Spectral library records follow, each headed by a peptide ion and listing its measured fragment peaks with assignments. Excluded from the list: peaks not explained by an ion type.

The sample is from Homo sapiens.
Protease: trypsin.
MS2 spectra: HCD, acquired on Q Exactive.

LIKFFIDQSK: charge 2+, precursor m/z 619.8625
86.10 67 immonium L/I
101.07 9 immonium Q
101.11 3 immonium K
120.08 23 immonium F
129.10 100 y1-H2O
130.09 5 y1-NH3
147.11 8 y1
199.18 32 a2
216.14 3 y2-H2O
227.18 5 b2
233.17 4 FI-CO internal
234.15 8 y2
242.19 5 IK internal
244.09 7 DQ internal
261.16 3 FI internal
267.15 5 FF-CO internal
276.17 2 KF internal
295.14 8 FF internal
344.19 5 y3-H2O
345.18 8 y3-NH3
362.21 7 y3
408.23 2 FFI internal
459.22 1 y4-H2O
477.23 11 y4
502.34 4 b4
506.78 8 y8++
590.32 8 y5
737.38 16 y6
884.45 17 y7
1012.55 9 y8
P(correct): 0.99

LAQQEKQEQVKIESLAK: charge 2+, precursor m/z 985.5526
147.11 17 y1
157.13 20 a2
185.13 12 b2
200.10 24 AQ internal
201.12 15 y2-NH3
218.15 65 y2
240.10 64 QE-H2O internal
257.13 51 QQ internal
258.11 24 QE internal
258.15 14 EK internal
313.19 74 b3
331.23 21 y3
386.17 14 QQE internal
418.27 100 y4
441.25 27 b4
529.31 15 y5-H2O
547.31 75 y5
570.29 24 b5
660.40 44 y6
788.50 43 y7
820.95 23 y14-NH3++
884.48 23 y15-H2O++
887.56 19 y8
955.48 38 b8
977.04 20 parent-NH3++
1083.55 27 b9
1144.66 43 y10
1182.62 57 b10
1255.69 22 y11-NH3
1272.71 47 y11
P(correct): 0.99

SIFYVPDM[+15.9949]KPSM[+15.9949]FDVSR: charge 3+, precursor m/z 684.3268
175.12 71 y1
201.12 75 b2
348.19 66 b3
360.12 30 PDM[+15.9949] internal
361.22 30 y3
511.26 20 b4
615.28 21 y10++
689.33 29 y12-CH4SO++
721.32 36 y12++
954.44 100 y8
P(correct): 0.99

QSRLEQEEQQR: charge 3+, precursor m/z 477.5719
101.07 72 a1
102.06 95 immonium E
112.09 26 immonium R-NH3
158.09 19 y1-NH3
175.12 100 y1
286.15 33 y2-NH3
298.66 14 b5-H2O++
303.18 41 y2
355.17 82 b3-NH3
362.69 13 b6-H2O++
413.23 14 y3-H2O
414.21 24 y3-NH3
431.24 77 y3
468.26 65 b4-NH3
471.57 55 parent-H2O+++
542.27 25 y4-H2O
560.28 75 y4
596.32 14 b5-H2O
597.30 60 b5-NH3
614.33 43 b5
651.83 37 y10++
671.31 14 y5-H2O
725.36 21 b6-NH3
800.35 12 y6-NH3
P(correct): 0.99